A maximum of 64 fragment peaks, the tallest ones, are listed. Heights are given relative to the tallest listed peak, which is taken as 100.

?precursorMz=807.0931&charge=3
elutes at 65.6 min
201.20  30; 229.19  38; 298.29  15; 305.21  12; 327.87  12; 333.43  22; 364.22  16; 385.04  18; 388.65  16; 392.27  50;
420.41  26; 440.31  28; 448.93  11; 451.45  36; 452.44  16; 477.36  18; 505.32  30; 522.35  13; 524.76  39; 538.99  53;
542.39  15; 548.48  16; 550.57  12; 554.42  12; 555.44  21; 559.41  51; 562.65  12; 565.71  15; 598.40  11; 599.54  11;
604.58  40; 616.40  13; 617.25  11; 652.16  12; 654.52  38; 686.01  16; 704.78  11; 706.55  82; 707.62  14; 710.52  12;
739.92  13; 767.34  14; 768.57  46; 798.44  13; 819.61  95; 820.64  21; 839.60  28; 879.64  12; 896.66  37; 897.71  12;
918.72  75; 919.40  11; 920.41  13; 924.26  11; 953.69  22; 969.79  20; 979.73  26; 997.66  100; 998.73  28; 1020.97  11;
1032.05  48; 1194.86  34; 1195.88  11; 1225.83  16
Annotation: 333.43: y3 +GTR, 559.41: y5 +PE, 706.55: y6 +F, 819.61: y7 +I, 918.72: y8 +V, 1194.86: y10 +YL, 392.27: b1 +(+304.21)-S, 555.44: b2 +Y, 654.52: b3 +V, 768.57: b4 +N, 839.60: b5 +A, 896.66: b6 +G, 997.66: b7 +T, 1225.83: b9 +PM, 542.39: y5-NH3, 924.26: y17-H2O++, 879.64: b6-NH3, 604.58: b9-H2O++, 686.01: b10-H2O++, 979.73: b15++ or b7-H2O, 707.62: y6 13C, 820.64: y7 13C, 897.71: b6 13C, 998.73: b7 13C, 1195.88: y10 13C
Match: (+304.21)-SYVNAGTPMYLVIFPEGTR, 0.99
Molecular formula: C105[13C]7H172N24[15N]2O31S | Calculated monoisotopic mass: 2418.2578 Da | Matched intensity: 55% | Backbone bonds with an ion: 13 of 18 | From protein: 1-acyl-sn-glycerol-3-phosphate acyltransferase epsilon (Agpat5, Q9D1E8) | Location: 158-176 | Measured neutral mass: 2418.257 Da | Specificity: one end was not made by the enzyme

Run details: Derived from Mus musculus. Cryopulverized cerebellum lysed by sonication, DTT/CAA, SP3 cleanup and on-bead Trypsin/LysC digestion; TMTpro labeling and high pH reverse phase fractionation; EASY-nLC 1200, 50 cm EASY-Spray column, Orbitrap Eclipse with MS2, SPS-MS3 or RTS-MS3 acquisition. Conditions of this sample: material: cerebellum; tmt mix: wild type and Fmr1 knockout. The digestion used trypsin. Measured on Orbitrap Eclipse (HCD). Fragment m/z values are accurate only to about 0.5.